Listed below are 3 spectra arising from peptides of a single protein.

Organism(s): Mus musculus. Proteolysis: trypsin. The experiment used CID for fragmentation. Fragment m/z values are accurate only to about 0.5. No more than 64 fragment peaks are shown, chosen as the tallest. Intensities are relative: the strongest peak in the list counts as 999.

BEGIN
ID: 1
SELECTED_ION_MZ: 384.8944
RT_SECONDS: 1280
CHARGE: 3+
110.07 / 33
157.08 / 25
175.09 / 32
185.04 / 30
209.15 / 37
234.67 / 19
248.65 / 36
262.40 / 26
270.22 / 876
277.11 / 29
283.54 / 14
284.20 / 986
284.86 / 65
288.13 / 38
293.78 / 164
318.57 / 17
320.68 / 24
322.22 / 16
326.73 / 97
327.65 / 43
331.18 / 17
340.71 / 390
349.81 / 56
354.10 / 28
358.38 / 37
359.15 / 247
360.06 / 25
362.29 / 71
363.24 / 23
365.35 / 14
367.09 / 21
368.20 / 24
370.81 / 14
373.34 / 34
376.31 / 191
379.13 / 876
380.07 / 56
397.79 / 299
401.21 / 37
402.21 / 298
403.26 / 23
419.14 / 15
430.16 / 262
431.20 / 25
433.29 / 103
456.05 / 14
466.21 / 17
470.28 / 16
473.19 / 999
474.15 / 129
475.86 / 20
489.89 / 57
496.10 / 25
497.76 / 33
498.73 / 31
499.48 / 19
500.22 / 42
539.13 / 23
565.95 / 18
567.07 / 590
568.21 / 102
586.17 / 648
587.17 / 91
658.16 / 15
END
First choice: [TMT6plex]-EAHLANLR (0.99)
Annotated peaks: 110.07 (immonium H), 175.09 (y1), 284.20 (b3++), 288.13 (y2), 293.78 (y5++), 340.71 (b4++), 359.15 (b1), 360.06 (b1 M+1), 362.29 (y6++), 376.31 (b5++), 379.13 (prec-H2O+++), 397.79 (y7++), 402.21 (y3), 403.26 (y3 M+1), 430.16 (b2), 431.20 (b2 M+1), 433.29 (b6++), 473.19 (y4), 474.15 (y4 M+1), 489.89 (b7++), 586.17 (y5), 587.17 (y5 M+1)

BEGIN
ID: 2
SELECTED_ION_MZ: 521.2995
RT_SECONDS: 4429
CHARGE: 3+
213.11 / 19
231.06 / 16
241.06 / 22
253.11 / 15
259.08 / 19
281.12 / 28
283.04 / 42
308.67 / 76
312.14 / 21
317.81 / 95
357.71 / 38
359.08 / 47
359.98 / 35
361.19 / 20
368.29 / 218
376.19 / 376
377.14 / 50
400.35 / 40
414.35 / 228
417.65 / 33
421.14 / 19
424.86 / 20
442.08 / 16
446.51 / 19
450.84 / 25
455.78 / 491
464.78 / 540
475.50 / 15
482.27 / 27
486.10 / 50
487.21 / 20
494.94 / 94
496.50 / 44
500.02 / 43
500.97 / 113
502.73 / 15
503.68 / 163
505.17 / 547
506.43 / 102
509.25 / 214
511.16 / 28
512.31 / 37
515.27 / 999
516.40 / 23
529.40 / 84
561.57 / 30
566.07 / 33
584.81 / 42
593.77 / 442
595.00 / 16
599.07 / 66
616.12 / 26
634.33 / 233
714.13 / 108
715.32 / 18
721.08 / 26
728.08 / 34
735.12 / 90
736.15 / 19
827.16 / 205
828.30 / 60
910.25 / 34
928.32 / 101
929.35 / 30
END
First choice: [TMT6plex]-QLQDLTEEK[TMT6plex] (0.99)
Annotated peaks: 317.81 (y3++), 368.29 (y4++), 376.19 (y1), 377.14 (y1 M+1), 414.35 (b5++), 455.78 (b6-H2O++), 464.78 (b6++), 482.27 (y6++), 505.17 (y2), 515.27 (prec-H2O+++), 529.40 (b7++), 593.77 (b8++), 599.07 (b3), 616.12 (y3-H2O), 634.33 (y3), 714.13 (b4), 715.32 (b4 M+1), 735.12 (y4), 736.15 (y4 M+1), 827.16 (b5), 828.30 (b5 M+1), 928.32 (b6), 929.35 (b6 M+1)

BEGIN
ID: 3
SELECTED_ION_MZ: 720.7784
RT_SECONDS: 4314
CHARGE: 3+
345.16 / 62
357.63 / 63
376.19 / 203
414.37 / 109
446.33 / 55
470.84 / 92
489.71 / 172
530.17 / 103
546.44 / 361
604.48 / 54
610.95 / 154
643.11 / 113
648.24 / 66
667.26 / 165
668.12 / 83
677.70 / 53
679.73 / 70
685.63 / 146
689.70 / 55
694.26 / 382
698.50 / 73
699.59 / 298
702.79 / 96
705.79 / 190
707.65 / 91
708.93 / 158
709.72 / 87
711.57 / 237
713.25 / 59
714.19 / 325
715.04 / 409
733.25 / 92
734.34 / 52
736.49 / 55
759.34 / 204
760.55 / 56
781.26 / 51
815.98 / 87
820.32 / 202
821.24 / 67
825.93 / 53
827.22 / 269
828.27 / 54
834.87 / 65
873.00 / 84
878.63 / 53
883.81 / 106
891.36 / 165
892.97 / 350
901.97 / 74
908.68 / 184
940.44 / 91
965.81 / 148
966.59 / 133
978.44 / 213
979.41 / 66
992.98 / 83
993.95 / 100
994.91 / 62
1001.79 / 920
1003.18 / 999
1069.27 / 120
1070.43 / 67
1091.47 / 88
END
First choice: [TMT6plex]-DANIALLELSASK[TMT6plex]K[TMT6plex] (0.99)
Annotated peaks: 376.19 (y1), 446.33 (y4++), 470.84 (b7++), 489.71 (y5++), 530.17 (b3), 546.44 (y6++), 610.95 (y7++), 643.11 (b4), 667.26 (y8++), 714.19 (b5 or b12++), 733.25 (y2), 734.34 (y2 M+1), 759.34 (y10++), 815.98 (y11++), 820.32 (y3), 821.24 (y3 M+1), 827.22 (b6), 828.27 (b6 M+1), 873.00 (y12++), 883.81 (b13-H2O++), 891.36 (y4), 892.97 (b13++), 908.68 (y13++), 940.44 (b7), 978.44 (y5), 979.41 (y5 M+1), 1069.27 (b8), 1070.43 (b8 M+1), 1091.47 (y6)

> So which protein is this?
ERC protein 2 (Erc2, Q6PH08).

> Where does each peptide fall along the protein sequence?
QLQDLTEEK (512-520), EAHLANLR (834-841), DANIALLELSASKK (867-880).

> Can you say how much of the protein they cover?
31 out of 957 residues (3%).